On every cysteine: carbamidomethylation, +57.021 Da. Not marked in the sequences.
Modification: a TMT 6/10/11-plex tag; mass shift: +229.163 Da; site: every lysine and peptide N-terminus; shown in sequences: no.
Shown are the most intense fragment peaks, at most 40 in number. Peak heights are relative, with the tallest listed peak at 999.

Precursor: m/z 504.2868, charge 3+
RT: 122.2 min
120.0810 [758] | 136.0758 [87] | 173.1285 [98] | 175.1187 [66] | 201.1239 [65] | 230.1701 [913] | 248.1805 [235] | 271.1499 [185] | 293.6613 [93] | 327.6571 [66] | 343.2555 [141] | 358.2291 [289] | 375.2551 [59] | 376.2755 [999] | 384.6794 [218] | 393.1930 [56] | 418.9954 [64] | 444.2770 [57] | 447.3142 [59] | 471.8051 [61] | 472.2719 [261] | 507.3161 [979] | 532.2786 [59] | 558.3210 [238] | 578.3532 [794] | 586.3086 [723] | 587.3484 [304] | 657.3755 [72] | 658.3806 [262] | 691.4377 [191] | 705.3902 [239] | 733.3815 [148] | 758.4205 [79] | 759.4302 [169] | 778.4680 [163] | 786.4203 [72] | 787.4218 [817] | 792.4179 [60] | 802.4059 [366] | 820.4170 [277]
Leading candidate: QNNFSLAMK (99%)
Mods: only the fixed ones
Elemental formula: C61[13C]8H113N15[15N]2O18S
Mass error: +0.4 ppm
Explained intensity: 70%
Backbone bonds with an ion: 8 of 8
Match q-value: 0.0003
Residues the ladder does not order: none
Ion assignments:
  376.28 y1
  507.32 y2
  578.35 y3
  691.44 y4
  778.47 y5
  358.23 b1
  472.27 b2
  586.31 b3
  733.38 b4
  820.42 b5
  802.41 b5-H2O
  444.28 a2
  558.32 a3
  705.39 a4
  792.42 a5
  173.13 internal SL-CO
  201.12 internal SL
  120.08 F immonium
  230.17 cleaved tag

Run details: The origin of the sample is Homo sapiens. Digestion: trypsin. Mass spectrometer Q Exactive, fragmentation HCD.